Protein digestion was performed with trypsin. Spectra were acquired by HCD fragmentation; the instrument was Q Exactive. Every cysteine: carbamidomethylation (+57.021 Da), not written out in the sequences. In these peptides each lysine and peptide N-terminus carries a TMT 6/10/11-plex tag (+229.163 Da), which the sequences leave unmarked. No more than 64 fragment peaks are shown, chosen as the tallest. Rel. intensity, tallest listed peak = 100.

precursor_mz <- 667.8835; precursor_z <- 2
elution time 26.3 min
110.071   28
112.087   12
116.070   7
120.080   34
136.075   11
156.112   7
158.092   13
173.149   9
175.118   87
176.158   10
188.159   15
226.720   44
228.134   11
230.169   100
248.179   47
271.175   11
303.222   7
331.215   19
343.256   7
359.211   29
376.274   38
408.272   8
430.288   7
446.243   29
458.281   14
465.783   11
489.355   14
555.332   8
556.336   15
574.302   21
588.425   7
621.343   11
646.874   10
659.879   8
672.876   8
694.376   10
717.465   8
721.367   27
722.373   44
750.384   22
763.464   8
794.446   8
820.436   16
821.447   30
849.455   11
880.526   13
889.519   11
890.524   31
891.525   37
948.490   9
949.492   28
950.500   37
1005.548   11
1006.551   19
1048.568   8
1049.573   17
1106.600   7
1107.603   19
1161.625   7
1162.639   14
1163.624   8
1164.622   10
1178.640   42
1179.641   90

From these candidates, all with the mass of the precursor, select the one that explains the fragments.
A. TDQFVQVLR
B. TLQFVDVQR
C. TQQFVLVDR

A: TDQFVQVLR. How many b and y ions does each candidate match? 8 for A, 3 for B and 2 for C.

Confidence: almost certain, 99%
Fragment annotation:
imm R-NH3 112.087
imm F 120.080
y1-NH3 158.092
y1 175.118
intact tag 230.169
y2-NH3 271.175
a1 303.222
b1 331.215
b2 446.243
b3 574.302
b4 721.367
b5 820.436
y7 889.519
b6 948.490